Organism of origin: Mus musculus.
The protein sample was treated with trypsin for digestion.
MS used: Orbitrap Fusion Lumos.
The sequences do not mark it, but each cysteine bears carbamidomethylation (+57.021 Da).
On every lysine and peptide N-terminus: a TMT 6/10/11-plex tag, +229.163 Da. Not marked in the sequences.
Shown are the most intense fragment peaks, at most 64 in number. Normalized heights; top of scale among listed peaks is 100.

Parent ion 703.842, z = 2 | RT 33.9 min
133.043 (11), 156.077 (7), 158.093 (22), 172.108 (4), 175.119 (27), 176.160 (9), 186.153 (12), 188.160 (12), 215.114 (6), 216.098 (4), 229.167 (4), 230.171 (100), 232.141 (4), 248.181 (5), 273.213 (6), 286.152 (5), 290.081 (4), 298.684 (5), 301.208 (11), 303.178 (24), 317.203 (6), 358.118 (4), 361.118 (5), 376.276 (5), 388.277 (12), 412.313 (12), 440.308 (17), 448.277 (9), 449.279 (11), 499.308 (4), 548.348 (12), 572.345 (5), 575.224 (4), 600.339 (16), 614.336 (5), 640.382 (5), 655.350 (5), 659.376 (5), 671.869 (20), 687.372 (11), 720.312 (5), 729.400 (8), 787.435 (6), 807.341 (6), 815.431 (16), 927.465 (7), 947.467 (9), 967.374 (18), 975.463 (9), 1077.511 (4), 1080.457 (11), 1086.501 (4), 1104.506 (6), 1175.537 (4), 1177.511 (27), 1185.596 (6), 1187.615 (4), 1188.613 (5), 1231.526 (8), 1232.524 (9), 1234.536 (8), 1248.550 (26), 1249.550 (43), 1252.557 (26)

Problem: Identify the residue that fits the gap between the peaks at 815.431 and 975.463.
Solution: Observed difference: 160.032. Matching residue: cysteine (C) with carbamidomethylation. Residue mass: 160.031.

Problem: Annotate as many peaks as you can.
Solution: y1 (175.119), y2 (232.141), y3 (303.178), y6 (720.312), y7 (807.341), y8 (967.374), y9 (1080.457), b2 (440.308), b3 (600.339), b4 (687.372), b5 (815.431), b6 (975.463), b7 (1104.506), b8 (1175.537), y1-17 (158.093), y2-17 (215.114), y3-17 (286.152), y5-17 (575.224), b7-18 (1086.501), a2 (412.313), a3 (572.345), a4 (659.376), a5 (787.435), a6 (947.467), internal-CEA (361.118), imm. C(cam) (133.043), tag ion (230.171)

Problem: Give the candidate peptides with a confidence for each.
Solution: PLCSQCEAGR
Probability: 99%

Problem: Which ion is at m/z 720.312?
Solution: The peak at m/z 720.312 comes from y6, that is, the last 6 residues (QCEAGR), charge 1+.